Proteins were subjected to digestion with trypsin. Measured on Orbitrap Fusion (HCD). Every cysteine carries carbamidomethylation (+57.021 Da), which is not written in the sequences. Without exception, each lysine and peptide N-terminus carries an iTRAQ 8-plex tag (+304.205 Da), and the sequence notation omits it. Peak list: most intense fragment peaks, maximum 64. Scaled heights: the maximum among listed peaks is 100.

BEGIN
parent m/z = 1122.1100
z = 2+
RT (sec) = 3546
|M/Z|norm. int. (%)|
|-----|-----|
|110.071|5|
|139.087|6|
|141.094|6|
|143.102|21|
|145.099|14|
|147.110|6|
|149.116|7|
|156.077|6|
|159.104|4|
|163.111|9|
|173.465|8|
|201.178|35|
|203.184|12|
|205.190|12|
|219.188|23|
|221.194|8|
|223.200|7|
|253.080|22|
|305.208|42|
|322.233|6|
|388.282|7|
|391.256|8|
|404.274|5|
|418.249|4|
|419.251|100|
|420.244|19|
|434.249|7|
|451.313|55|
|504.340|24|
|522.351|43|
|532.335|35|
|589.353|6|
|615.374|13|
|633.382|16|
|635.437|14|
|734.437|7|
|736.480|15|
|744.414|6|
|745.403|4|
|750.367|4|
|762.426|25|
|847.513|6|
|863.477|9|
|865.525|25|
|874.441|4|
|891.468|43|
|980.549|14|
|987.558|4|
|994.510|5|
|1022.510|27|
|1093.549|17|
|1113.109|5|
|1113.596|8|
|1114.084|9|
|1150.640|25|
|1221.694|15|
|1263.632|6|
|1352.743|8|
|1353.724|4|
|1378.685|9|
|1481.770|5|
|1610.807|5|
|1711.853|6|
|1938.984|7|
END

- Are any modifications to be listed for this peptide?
  None.

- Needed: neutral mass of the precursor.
  The value is 2242.205 Da, the product of (m/z − 1.00728) and 2.

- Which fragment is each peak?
  - b1, 419.251
- y1, 451.313
- y2, 522.351
- b5, 891.468
- intact tag, 305.208
- b2, 532.335
- b6, 1022.510
- y5, 865.525
- b4, 762.426
- y8, 1150.640
- a2, 504.340
- b7, 1093.549
- b3, 633.382
- y4, 736.480
- y9, 1221.694
- y3, 635.437
- y6, 980.549
- b3-H2O, 615.374
- b10, 1378.685
- precursor-NH3++, 1113.596
- a1, 391.256
- y10, 1352.743
- y5-H2O, 847.513
- b9, 1263.632
- y13, 1711.853
- b4-H2O, 744.414
- a6, 994.510
- precursor-H2O++, 1113.109
- y11, 1481.770
- y12, 1610.807
- b5-NH3, 874.441
- b4-NH3, 745.403

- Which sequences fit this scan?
  #1 NLTEEMAGLDETIAK | firm, 99%

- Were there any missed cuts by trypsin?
  None present.